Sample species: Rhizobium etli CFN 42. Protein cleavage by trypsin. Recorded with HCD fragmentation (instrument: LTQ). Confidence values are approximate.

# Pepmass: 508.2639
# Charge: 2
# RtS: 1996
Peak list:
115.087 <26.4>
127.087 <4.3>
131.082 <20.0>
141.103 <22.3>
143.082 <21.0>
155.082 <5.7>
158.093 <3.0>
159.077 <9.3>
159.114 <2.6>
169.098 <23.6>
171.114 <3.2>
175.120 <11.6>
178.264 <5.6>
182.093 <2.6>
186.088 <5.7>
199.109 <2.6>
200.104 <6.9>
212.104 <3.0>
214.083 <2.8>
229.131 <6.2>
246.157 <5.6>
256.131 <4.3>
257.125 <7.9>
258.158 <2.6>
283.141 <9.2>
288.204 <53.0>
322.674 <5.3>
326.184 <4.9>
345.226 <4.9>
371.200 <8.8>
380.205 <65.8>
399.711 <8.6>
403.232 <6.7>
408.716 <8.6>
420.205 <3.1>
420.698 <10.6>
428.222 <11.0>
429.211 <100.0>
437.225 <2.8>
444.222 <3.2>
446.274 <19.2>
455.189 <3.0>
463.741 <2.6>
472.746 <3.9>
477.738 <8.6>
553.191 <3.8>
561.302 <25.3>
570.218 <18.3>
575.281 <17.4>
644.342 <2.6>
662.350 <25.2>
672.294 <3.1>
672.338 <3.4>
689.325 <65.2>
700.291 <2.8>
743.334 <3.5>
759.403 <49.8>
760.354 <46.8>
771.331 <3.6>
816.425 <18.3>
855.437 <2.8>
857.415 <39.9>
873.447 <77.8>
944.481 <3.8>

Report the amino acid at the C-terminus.
Arginine (R).

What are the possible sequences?
1. AAGGPTDTVAR: 0.99

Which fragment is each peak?
115.09,a2
127.09,internal GP-CO
143.08,b2
155.08,internal GP
158.09,y1-NH3
171.11,internal VA
175.12,y1
182.09,b3-H2O
186.09,internal AGG
199.11,internal PT
200.10,b3
212.10,internal GGP
229.13,y2-NH3
246.16,y2
256.13,internal GPT
257.13,b4
283.14,internal AGGP
322.67,y6-H2O++
345.23,y3
371.20,y7-H2O++
380.21,y7++
399.71,y8-H2O++
408.72,y8++
428.22,y9-H2O++
437.23,y9++
446.27,y4
463.74,y10-H2O++
472.75,y10++
561.30,y5
644.34,y6-H2O
662.35,y6
759.40,y7
816.43,y8
855.44,y9-H2O
873.45,y9
944.48,y10

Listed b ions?
b2, b3 and b4.

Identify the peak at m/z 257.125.
The m/z 257.125 peak is b4, meaning the first 4 residues (AAGG), charge 1+.